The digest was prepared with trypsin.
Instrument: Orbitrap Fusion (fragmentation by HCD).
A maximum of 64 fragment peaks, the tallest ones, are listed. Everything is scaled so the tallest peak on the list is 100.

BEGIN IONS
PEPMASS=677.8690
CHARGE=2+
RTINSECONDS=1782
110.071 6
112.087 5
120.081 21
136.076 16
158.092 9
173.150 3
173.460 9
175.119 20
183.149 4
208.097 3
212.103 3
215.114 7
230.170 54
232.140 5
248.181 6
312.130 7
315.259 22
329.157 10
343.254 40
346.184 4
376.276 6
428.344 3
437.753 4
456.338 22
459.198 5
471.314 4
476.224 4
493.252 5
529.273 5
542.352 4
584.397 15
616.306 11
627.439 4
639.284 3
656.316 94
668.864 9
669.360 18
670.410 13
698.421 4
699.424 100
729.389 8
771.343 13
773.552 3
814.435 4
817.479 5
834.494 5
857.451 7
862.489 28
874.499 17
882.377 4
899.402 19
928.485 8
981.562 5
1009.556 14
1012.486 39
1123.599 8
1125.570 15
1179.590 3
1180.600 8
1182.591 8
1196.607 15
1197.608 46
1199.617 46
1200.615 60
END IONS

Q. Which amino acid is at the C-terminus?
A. R, arginine.

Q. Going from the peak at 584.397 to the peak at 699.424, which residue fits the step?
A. Observed 115.027, residue mass 115.027, matched to aspartate (D).

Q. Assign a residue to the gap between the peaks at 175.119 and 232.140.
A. Gap of 57.021 observed, consistent with residue mass 57.021 for glycine (G).

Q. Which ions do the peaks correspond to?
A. 175.119 y1 | 232.140 y2 | 346.184 y3 | 493.252 y4 | 656.316 y5 | 771.343 y6 | 899.402 y7 | 1012.486 y8 | 343.254 b1 | 456.338 b2 | 584.397 b3 | 699.424 b4 | 862.489 b5 | 1009.556 b6 | 1123.599 b7 | 158.092 y1-NH3 | 215.114 y2-NH3 | 329.157 y3-NH3 | 476.224 y4-NH3 | 639.284 y5-NH3 | 882.377 y7-NH3 | 315.259 a1 | 428.344 a2 | 834.494 a5 | 981.562 a6 | 668.864 precursor-H2O++ | 669.360 precursor-NH3++ | 112.087 immonium R-NH3 | 120.081 immonium F | 136.076 immonium Y | 230.170 intact tag

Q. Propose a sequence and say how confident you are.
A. [+229.1629]-LLQDYFNGR
Posterior probability: 99%

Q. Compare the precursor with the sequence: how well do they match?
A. m/z calculated: 677.8695. Resulting error: -0.7 ppm.

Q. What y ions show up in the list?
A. y1, y2, y3, y4, y5, y6, y7 and y8.